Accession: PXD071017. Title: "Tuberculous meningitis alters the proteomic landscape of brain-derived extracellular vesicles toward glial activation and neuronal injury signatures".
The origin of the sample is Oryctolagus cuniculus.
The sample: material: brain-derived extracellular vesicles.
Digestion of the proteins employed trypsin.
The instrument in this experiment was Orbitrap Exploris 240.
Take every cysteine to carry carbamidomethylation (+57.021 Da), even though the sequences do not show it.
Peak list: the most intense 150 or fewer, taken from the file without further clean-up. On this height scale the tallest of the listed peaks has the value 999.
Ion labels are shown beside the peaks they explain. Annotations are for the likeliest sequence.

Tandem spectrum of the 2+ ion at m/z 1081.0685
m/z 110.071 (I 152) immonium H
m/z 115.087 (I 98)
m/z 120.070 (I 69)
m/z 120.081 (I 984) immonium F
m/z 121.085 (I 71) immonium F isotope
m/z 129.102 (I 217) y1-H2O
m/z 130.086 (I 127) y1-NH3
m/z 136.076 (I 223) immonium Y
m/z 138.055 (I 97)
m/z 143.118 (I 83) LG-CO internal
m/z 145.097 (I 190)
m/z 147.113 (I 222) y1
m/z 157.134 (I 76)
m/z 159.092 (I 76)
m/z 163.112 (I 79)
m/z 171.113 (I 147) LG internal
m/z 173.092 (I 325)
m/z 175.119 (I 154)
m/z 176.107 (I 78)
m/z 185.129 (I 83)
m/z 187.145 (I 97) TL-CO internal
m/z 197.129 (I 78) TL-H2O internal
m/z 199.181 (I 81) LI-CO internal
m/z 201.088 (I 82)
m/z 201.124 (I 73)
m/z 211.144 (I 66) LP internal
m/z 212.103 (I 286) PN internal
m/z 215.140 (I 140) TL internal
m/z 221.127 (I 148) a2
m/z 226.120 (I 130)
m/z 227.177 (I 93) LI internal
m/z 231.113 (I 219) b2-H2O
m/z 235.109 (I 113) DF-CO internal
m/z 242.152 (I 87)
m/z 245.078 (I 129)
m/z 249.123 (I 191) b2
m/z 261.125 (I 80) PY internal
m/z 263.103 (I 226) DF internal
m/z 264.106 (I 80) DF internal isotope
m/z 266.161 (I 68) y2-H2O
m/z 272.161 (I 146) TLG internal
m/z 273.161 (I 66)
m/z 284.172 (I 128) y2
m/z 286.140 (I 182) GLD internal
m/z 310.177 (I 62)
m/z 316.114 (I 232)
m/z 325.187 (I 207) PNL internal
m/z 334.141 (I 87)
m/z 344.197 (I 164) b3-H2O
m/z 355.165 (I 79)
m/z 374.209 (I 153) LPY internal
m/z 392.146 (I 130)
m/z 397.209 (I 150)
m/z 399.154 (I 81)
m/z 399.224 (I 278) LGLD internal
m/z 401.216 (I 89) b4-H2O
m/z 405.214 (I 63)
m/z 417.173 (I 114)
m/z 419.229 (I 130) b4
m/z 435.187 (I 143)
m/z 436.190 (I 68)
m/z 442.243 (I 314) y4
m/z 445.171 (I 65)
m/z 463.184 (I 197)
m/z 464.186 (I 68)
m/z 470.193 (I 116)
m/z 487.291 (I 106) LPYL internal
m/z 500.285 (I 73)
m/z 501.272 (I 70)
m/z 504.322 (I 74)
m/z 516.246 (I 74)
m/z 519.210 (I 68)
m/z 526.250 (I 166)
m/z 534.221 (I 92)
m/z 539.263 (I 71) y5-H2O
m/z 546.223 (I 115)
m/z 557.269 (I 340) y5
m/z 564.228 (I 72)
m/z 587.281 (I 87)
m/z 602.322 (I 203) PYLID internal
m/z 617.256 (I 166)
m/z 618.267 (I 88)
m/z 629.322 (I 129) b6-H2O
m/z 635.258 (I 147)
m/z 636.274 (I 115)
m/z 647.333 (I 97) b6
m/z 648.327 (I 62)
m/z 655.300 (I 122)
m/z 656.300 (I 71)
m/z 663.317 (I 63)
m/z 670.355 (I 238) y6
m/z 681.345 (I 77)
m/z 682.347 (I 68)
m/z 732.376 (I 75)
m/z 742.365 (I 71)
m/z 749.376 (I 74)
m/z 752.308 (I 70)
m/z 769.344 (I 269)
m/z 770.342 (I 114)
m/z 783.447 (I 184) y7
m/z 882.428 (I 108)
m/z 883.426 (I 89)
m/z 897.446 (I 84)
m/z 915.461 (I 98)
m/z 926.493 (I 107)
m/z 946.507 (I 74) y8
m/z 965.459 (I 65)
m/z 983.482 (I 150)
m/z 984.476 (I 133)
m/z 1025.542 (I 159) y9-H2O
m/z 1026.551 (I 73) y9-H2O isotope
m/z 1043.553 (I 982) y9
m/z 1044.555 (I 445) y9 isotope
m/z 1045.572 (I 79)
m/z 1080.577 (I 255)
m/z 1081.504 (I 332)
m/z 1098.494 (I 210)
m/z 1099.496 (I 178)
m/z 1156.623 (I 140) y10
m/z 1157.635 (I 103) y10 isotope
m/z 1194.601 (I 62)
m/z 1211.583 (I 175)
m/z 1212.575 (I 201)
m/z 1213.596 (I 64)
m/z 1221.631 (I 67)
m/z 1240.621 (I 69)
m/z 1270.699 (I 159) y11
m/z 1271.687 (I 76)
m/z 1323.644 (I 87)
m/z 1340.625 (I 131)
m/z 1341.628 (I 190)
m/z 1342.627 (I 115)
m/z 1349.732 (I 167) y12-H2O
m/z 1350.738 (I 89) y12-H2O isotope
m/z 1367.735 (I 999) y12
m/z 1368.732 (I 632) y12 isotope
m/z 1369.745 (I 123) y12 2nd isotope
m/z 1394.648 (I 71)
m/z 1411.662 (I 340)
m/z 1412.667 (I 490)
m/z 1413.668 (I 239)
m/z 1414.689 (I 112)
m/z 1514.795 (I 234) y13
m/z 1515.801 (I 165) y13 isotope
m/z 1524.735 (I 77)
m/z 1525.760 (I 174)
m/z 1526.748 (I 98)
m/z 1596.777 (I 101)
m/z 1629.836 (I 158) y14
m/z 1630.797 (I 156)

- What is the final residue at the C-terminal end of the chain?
  K (lysine).

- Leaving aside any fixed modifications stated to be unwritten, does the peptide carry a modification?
  No, none to report.

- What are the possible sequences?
  FTLGLDFPNLPYLIDGTHK, probability 0.99
Probable second peptide in the scan: TAFDEAIAELDTLNEESYK [z=2] - b2 173.092, y2 310.177, y3 397.209, b4 435.187, y4 526.250, b5 564.228, y9 1098.494, y10 1211.583, y11 1340.625, y12 1411.662, y13 1524.735